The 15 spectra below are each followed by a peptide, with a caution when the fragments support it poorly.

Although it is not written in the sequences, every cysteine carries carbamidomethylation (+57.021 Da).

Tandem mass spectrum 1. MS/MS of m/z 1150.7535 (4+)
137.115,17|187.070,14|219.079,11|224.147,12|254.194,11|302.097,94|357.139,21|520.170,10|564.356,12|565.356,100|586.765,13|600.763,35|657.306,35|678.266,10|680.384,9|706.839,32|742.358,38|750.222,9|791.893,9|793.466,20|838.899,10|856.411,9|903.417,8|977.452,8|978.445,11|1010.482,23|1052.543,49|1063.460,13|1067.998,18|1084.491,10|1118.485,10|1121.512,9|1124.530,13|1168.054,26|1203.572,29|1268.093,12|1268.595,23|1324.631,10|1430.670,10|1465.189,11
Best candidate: no confident match

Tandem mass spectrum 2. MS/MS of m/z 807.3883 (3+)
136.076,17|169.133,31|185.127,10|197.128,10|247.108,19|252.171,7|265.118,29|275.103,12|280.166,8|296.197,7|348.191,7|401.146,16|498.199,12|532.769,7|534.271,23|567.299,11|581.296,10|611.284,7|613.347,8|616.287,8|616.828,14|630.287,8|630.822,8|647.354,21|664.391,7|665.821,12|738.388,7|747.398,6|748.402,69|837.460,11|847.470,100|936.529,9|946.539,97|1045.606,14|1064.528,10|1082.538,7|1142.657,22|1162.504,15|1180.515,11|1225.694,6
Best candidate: EYGS[+79.9663]PLK[+8.0142]AYT[+79.9663]PVVVTLWYR[+10.0083]
Estimated confidence: near certain
Lower-ranked matches: none
Molecular formula: C96[13C]12H162N18[15N]6O34P2
Source protein: Cyclin-dependent kinase 11B (CDK11B, P21127)
Residues: 586-604
Marked peaks: 185.127 is y1, 348.191 is y2, 534.271 is y3, 647.354 is y4, 748.402 is y5, 847.470 is y6, 946.539 is y7, 1045.606 is y8, 1142.657 is y9, 1064.528 is y17 2+, 1225.694 is y10-H3PO4, 613.347 is y10-H3PO4 2+, 275.103 is b2-H2O, 1180.515 is b10-H3PO4, 265.118 is a2, 169.133 is int(PV-CO), 197.128 is int(PV), 296.197 is int(PVV), 136.076 is immonium Y

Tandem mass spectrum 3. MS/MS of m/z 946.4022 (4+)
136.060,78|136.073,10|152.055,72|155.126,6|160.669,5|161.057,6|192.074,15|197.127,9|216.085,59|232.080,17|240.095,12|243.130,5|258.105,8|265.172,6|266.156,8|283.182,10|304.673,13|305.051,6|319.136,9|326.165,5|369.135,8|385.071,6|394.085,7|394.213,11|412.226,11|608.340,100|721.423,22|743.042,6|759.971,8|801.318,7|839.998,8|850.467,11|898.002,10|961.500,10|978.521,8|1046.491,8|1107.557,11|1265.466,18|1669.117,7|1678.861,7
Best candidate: no reliable match

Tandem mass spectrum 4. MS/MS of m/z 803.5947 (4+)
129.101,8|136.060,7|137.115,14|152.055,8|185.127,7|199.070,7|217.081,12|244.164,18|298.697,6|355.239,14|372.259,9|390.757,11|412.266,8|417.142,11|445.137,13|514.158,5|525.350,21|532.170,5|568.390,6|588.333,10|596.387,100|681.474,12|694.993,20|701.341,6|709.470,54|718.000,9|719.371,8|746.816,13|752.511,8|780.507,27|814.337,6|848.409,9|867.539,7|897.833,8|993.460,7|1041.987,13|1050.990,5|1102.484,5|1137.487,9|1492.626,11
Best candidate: none found

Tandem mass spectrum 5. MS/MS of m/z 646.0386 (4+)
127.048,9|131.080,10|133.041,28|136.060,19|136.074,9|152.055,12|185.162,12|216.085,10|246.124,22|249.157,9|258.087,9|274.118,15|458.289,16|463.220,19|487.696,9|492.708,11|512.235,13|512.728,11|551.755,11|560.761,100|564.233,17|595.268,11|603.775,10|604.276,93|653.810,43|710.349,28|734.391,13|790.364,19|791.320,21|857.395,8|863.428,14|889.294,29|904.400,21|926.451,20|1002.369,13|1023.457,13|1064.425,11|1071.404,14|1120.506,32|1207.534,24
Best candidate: SAS[+79.9663]PHDVDLCLVSPCEFEHR[+10.0083]K[+8.0142]
Estimated confidence: likely
Lower-ranked matches: S[+79.9663]ASPHDVDLCLVSPCEFEHR[+10.0083]K[+8.0142] (long shot)
Localization is not certain.
Source protein: Microtubule-associated protein 1S (MAP1S, Q66K74)
Residues: 729-749
Marked peaks, assuming the first: 458.289 is y3, 734.391 is y5, 863.428 is y6, 1023.457 is y7, 512.235 is y7 2+, 1120.506 is y8, 560.761 is y8 2+, 1207.534 is y9, 604.276 is y9 2+, 653.810 is y10 2+, 710.349 is y11 2+, 790.364 is y12 2+, 904.400 is y14 2+, 889.294 is b8, 1002.369 is b9, 551.755 is y8-H2O 2+, 595.268 is y9-H2O 2+, 791.320 is b8-H3PO4, 1064.425 is b10-H3PO4, 131.080 is a2, 246.124 is int(LC-CO), 258.087 is int(PC), 274.118 is int(LC), 564.233 is int(PHDVD), 133.041 is immonium C(cam), 512.728 is y7 2+ iso1

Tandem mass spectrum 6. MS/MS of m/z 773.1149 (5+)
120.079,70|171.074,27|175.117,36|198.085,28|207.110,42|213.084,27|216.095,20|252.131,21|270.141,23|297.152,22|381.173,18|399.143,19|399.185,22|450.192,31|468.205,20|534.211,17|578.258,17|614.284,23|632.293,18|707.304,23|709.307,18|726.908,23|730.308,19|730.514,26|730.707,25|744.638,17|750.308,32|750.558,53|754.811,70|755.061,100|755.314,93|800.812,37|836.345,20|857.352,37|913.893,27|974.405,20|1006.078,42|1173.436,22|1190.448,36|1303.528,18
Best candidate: no peptide assigned

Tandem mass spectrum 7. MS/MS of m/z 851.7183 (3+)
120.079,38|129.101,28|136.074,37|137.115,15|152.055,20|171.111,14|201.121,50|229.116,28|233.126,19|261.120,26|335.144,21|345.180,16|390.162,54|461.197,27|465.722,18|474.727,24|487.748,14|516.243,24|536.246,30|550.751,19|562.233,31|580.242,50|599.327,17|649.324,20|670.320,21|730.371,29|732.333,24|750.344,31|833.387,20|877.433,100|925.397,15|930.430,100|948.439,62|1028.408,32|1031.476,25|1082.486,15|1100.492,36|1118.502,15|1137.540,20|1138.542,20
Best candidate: DILKEMFPYEASTPT[+79.9663]GISASCR
Estimated confidence: toss-up
Lower-ranked matches: DILKEMFPYEASTPTGIS[+79.9663]ASCR (long shot); DILKEMFPYEASTPTGISAS[+79.9663]CR (long shot); DILKEMFPYEAST[+79.9663]PTGISASCR (long shot)
Localization is not certain.
Source protein: Lamina-associated polypeptide 2, isoforms beta/gamma (TMPO, P42167)
Residues: 343-364
Marked peaks, assuming the first: 335.144 is y2, 580.242 is y5, 750.344 is y7, 1028.408 is y9, 229.116 is b2, 599.327 is b5, 730.371 is b6, 877.433 is b7, 487.748 is b8 2+, 1137.540 is b9, 562.233 is y5-H2O, 732.333 is y7-H2O, 833.387 is y8-H3PO4, 930.430 is y9-H3PO4, 465.722 is y9-H3PO4 2+, 1031.476 is y10-H3PO4, 516.243 is y10-H3PO4 2+, 1118.502 is y11-H3PO4, 201.121 is a2, 171.111 is int(GI), 233.126 is int(PY-CO), 261.120 is int(PY), 390.162 is int(PYE), 461.197 is int(PYEA), 536.246 is int(KEMF), 120.079 is immonium F, 136.074 is immonium Y, 1138.542 is b9 iso1

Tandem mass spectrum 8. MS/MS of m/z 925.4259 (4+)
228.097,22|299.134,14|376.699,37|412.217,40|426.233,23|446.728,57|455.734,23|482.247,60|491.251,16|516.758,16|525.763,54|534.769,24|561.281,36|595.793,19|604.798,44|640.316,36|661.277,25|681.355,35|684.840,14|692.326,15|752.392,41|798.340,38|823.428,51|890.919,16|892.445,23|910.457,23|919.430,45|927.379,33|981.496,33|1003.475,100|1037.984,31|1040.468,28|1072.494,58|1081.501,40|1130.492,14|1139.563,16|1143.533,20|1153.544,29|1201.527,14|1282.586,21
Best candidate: R[+10.0083]STAPSAAASASASAAASS[+79.9663]PAGGGAEALELLEHCGVCR[+10.0083]
Estimated confidence: very likely
Lower-ranked matches: none
Molecular formula: C133[13C]12H241N40[15N]8O58PS2
Source protein: Transcription intermediary factor 1-beta (TRIM28, Q13263)
Residues: 32-69
Marked peaks: 661.277 is y5, 798.340 is y6, 927.379 is y7, 1040.468 is y8, 1153.544 is y9, 1282.586 is y10, 890.919 is y16 2+, 919.430 is y17 2+, 1003.475 is y19 2+, 1130.492 is y21 2+, 1201.527 is y23 2+, 426.233 is b4, 681.355 is b7, 752.392 is b8, 376.699 is b8 2+, 823.428 is b9, 412.217 is b9 2+, 910.457 is b10, 455.734 is b10 2+, 981.496 is b11, 491.251 is b11 2+, 534.769 is b12 2+, 1139.563 is b13, 684.840 is b16 2+, 1037.984 is y20-H3PO4 2+, 1081.501 is y21-H3PO4 2+, 892.445 is b10-H2O, 446.728 is b10-H2O 2+, 482.247 is b11-H2O 2+, 525.763 is b12-H2O 2+, 561.281 is b13-H2O 2+, 604.798 is b14-H2O 2+, 640.316 is b15-H2O 2+

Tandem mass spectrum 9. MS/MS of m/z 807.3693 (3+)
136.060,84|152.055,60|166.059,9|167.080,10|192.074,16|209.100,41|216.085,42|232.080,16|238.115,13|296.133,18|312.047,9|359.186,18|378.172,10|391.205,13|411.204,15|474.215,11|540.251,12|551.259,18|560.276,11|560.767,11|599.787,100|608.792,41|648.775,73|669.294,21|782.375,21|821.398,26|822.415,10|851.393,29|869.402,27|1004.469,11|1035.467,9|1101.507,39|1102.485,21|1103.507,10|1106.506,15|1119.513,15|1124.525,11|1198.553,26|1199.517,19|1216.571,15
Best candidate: AHSLMELSPSAPPGGS[+79.9663]PHLDSSR[+10.0083]
Estimated confidence: near certain
Lower-ranked matches: none
Molecular formula: C92[13C]6H157N26[15N]4O37PS
Source protein: Stromal interaction molecule 1 (STIM1, Q13586)
Residues: 593-615
Marked peaks: 359.186 is y3, 474.215 is y4, 821.398 is y7, 411.204 is y7 2+, 648.775 is y12 2+, 209.100 is b2, 296.133 is b3, 540.251 is b5, 669.294 is b6, 782.375 is b7, 869.402 is b8, 1124.525 is b11, 1004.469 is y10-H3PO4, 1101.507 is y11-H3PO4, 551.259 is y11-H3PO4 2+, 1198.553 is y12-H3PO4, 599.787 is y12-H3PO4 2+, 391.205 is b4-H2O, 851.393 is b8-H2O, 1035.467 is b10-H2O, 822.415 is y7 iso1

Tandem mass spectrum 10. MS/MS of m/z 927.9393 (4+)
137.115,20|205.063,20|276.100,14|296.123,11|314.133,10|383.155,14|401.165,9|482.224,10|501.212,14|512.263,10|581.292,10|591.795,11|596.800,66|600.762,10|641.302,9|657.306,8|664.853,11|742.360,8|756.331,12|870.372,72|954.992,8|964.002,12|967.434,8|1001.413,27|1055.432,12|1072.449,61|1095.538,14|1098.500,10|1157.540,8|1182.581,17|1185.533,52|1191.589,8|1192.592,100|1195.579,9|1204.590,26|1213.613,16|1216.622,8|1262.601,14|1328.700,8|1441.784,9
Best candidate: unassigned

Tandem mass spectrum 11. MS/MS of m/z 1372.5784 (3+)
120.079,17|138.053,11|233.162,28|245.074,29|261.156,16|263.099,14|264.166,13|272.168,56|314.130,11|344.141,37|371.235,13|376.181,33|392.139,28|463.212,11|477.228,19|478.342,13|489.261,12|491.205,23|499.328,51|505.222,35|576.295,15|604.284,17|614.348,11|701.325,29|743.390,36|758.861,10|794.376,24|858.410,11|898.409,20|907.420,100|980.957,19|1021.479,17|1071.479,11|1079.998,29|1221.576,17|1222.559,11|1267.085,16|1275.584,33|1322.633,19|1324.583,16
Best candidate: IFDEVMGCFSDS[+79.9663]PPQS[+79.9663]PTFPEAGHTSLYDEDKVPR
Estimated confidence: likely
Lower-ranked matches: IFDEVMGCFS[+79.9663]DSPPQS[+79.9663]PTFPEAGHTSLYDEDKVPR (long shot)
Localization is not certain.
Source protein: Acetyl-CoA carboxylase 1 (ACACA, Q13085)
Residues: 1248-1282
Marked peaks, assuming the first: 272.168 is y2, 371.235 is y3, 499.328 is y4, 614.348 is y5, 743.390 is y6, 858.410 is y7, 1021.479 is y8, 1221.576 is y10, 1322.633 is y11, 758.861 is y13 2+, 794.376 is y14 2+, 907.420 is y16 2+, 980.957 is y17 2+, 1079.998 is y19 2+, 1324.583 is y23 2+, 261.156 is b2, 376.181 is b3, 505.222 is b4, 604.284 is b5, 898.409 is y16-H2O 2+, 1071.479 is y19-NH3 2+, 1275.584 is y23-H3PO4 2+, 233.162 is a2, 477.228 is a4, 576.295 is a5, 245.074 is int(DE), 263.099 is int(FD), 344.141 is int(DEV), 392.139 is int(FDE), 491.205 is int(FDEV), 120.079 is immonium F, 1222.559 is y10 iso1

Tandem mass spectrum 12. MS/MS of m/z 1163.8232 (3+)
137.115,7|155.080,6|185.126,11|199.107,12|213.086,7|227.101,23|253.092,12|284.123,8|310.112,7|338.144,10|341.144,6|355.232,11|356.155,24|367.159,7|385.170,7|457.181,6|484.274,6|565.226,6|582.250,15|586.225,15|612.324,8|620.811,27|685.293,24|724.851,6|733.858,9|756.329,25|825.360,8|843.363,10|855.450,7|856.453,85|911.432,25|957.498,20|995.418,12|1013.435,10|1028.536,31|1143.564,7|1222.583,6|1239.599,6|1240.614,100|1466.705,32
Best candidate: DHGFEVASTS[+79.9663]PEDESPGSNPEPDATPFQEGLR[+10.0083]
Estimated confidence: toss-up
Lower-ranked matches: DHGFEVASTSPEDES[+79.9663]PGSNPEPDATPFQEGLR[+10.0083] (long shot); DHGFEVAST[+79.9663]SPEDESPGSNPEPDATPFQEGLR[+10.0083] (long shot)
Localization is not certain.
Source protein: Caspase-9 (CASP9, P55211)
Residues: 293-324
Marked peaks, assuming the first: 185.126 is y1, 355.232 is y3, 484.274 is y4, 856.453 is y7, 957.498 is y8, 1028.536 is y9, 1143.564 is y10, 1240.614 is y11, 620.811 is y11 2+, 1466.705 is y13, 733.858 is y13 2+, 911.432 is y17 2+, 253.092 is b2, 310.112 is b3, 457.181 is b4, 586.225 is b5, 685.293 is b6, 756.329 is b7, 843.363 is b8, 724.851 is y13-H2O 2+, 1013.435 is b10-H3PO4, 155.080 is int(PG), 199.107 is int(TP), 213.086 is int(PD), 227.101 is int(PE), 284.123 is int(PDA), 341.144 is int(NPE), 356.155 is int(PGSN), 385.170 is int(PDAT), 582.250 is int(PGSNPE)

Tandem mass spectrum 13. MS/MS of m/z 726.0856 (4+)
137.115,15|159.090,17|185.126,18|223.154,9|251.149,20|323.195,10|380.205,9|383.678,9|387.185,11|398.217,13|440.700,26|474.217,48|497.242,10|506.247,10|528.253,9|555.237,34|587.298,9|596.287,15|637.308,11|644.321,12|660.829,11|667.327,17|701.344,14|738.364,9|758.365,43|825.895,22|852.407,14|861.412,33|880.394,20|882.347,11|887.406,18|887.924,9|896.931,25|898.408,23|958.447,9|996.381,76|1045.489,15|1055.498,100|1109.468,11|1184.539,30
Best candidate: HLFS[+79.9663]STENLAAGSWK[+8.0142]EPAEGGGLSSDR[+10.0083]
Estimated confidence: toss-up
Lower-ranked matches: HLFSS[+79.9663]TENLAAGSWK[+8.0142]EPAEGGGLSSDR[+10.0083] (toss-up); HLFSST[+79.9663]ENLAAGSWK[+8.0142]EPAEGGGLSSDR[+10.0083] (long shot)
Localization is not certain.
Source protein: Rab11 family-interacting protein 1 (RAB11FIP1, Q6WKZ4)
Residues: 353-379
Marked peaks, assuming the first: 185.126 is y1, 387.185 is y3, 474.217 is y4, 587.298 is y5, 644.321 is y6, 701.344 is y7, 758.365 is y8, 887.406 is y9, 958.447 is y10, 1055.498 is y11, 528.253 is y11 2+, 1184.539 is y12, 660.829 is y13 2+, 825.895 is y16 2+, 861.412 is y17 2+, 896.931 is y18 2+, 251.149 is b2, 398.217 is b3, 996.381 is b8, 1109.468 is b9, 555.237 is b9 2+, 852.407 is y17-H2O 2+, 887.924 is y18-H2O 2+, 380.205 is b3-H2O, 898.408 is b8-H3PO4, 506.247 is b9-H3PO4 2+, 223.154 is a2, 323.195 is int(WK[+8.0142]), 159.090 is immonium W

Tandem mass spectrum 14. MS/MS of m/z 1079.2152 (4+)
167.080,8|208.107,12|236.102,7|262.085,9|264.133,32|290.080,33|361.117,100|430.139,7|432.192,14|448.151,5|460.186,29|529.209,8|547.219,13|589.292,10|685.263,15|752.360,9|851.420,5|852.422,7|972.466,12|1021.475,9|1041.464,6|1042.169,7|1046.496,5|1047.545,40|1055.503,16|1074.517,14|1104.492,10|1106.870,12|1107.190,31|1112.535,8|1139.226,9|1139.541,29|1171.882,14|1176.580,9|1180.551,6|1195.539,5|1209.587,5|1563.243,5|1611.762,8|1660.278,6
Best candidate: CEAVSSS[+79.9663]PPPPPCAQNPLHPS[+79.9663]PSHSACKEPVVYPWMR
Estimated confidence: likely
Lower-ranked matches: CEAVSS[+79.9663]SPPPPPCAQNPLHPS[+79.9663]PSHSACKEPVVYPWMR (long shot)
Localization is not certain.
Source protein: Homeobox protein Hox-B4 (HOXB4, P17483)
Residues: 110-146
Marked peaks, assuming the first: 589.292 is y4, 752.360 is y5, 851.420 is y6, 1047.545 is y8, 1176.580 is y9, 972.466 is y16 2+, 1104.492 is y18 2+, 852.422 is y21 3+, 1563.243 is y26 2+, 1611.762 is y27 2+, 1660.278 is y28 2+, 1107.190 is y28 3+, 1139.541 is y29 3+, 1171.882 is y30 3+, 290.080 is b2, 361.117 is b3, 460.186 is b4, 547.219 is b5, 1055.503 is y18-H3PO4 2+, 1180.551 is y20-H3PO4 2+, 529.209 is b5-H2O, 262.085 is a2, 432.192 is a4

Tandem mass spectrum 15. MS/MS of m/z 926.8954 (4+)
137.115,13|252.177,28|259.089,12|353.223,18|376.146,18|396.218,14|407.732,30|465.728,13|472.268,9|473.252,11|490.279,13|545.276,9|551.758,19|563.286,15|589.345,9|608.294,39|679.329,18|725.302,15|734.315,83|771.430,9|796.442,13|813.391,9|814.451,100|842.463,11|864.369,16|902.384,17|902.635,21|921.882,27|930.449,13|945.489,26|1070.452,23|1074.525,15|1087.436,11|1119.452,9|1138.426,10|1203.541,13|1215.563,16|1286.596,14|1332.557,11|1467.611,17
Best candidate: TR[+10.0083]QPDAK[+8.0142]DGDSYDPYDFS[+79.9663]DTEEEMPQVHTPK[+8.0142]
Estimated confidence: very likely
Lower-ranked matches: TR[+10.0083]QPDAK[+8.0142]DGDSYDPYDFSDT[+79.9663]EEEMPQVHTPK[+8.0142] (long shot)
Localization is not certain.
Molecular formula: C135[13C]18H225N32[15N]8O62PS
Source protein: DNA replication licensing factor MCM3 (MCM3, P25205)
Residues: 694-724
Marked peaks, assuming the first: 252.177 is y2, 353.223 is y3, 490.279 is y4, 589.345 is y5, 814.451 is y7, 407.732 is y7 2+, 945.489 is y8, 473.252 is y8 2+, 1074.525 is y9, 1119.452 is y18 2+, 396.218 is b3, 608.294 is b5, 679.329 is b6, 930.449 is b8, 465.728 is b8 2+, 551.758 is b10 2+, 1467.611 is b13, 734.315 is b13 2+, 864.369 is b15 2+, 921.882 is b16 2+, 137.115 is y1-H2O, 472.268 is y4-H2O, 796.442 is y7-H2O, 1070.452 is y18-H3PO4 2+, 725.302 is b13-H2O 2+, 1087.436 is b19-H3PO4 2+, 902.384 is precursor-H3PO4 4+, 259.089 is int(EE), 376.146 is int(YDP), 563.286 is int(PQVHT), 902.635 is precursor-H3PO4 4+ iso1

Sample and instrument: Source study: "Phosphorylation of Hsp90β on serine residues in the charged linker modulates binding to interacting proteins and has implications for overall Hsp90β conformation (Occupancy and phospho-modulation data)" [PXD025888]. The biological material was derived from Homo sapiens. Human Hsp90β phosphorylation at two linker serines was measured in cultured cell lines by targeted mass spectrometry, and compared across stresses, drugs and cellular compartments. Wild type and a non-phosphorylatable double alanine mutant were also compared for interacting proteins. Instrument = Orbitrap Fusion.